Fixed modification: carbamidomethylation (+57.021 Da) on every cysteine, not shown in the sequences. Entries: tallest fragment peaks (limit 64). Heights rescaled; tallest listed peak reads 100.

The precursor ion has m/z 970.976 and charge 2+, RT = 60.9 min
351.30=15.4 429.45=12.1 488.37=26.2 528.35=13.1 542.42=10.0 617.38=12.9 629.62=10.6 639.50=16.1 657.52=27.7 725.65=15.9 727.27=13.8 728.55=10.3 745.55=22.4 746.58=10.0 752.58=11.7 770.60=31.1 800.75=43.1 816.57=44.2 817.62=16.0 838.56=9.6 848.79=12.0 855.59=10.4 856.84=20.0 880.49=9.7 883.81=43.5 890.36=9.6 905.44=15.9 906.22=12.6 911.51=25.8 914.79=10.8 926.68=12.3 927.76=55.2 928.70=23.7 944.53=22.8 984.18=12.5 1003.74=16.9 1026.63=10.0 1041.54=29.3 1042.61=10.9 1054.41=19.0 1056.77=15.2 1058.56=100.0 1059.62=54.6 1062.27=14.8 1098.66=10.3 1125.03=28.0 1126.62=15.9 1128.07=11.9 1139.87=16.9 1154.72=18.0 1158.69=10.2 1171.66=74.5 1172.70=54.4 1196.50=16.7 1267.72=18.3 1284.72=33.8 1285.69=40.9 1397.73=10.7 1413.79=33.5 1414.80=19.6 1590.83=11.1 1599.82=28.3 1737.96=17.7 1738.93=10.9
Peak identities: y3 = 351.30, y4 = 488.37, y5 = 617.38, y6 = 745.55, y7 = 816.57, y8 = 944.53, y9 = 1058.56, y10 = 1171.66, y11 = 1284.72, y12 = 1413.79, y13 = 1599.82, y13²⁺ = 800.75, b4 = 528.35, b5 = 657.52, b6 = 770.60, b13 = 1590.83, b14 = 1737.96, y9-NH3 = 1041.54, y11-NH3 = 1267.72, b5-H2O = 639.50, b6-H2O = 752.58, a7 = 855.59, y6 M+1 = 746.58, y7 M+1 = 817.62, y9-NH3 M+1 = 1042.61, y9 M+1 = 1059.62, y10 M+1 = 1172.70, y12 M+1 = 1414.80, b14 M+1 = 1738.93
First choice: DLIWELLNQAQEHFGK
Confidence in the match: 0.99
Alternatives: none
Modified residues: none; Elemental formula: C89H133N23O26; Calculated monoisotopic mass: 1939.9792 Da; Bond coverage: 12 of 15; Organism: Homo sapiens; Observed mass: 1939.937 Da; Termini: one end was not made by the enzyme; Stretches of unproven order: D1-I3, G15-K16

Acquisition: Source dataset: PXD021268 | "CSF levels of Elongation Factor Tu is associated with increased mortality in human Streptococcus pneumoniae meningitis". The sample was sourced from Homo sapiens. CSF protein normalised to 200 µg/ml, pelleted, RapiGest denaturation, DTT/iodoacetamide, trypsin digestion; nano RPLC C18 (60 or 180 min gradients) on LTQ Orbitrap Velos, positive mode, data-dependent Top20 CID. Conditions of this sample: material: cerebrospinal fluid; clinical group: pneumococcal meningitis; time: hospital admission, before antibiotics. The digestion used trypsin. Dissociation method: CID. Fragment tolerance: 0.5 m/z.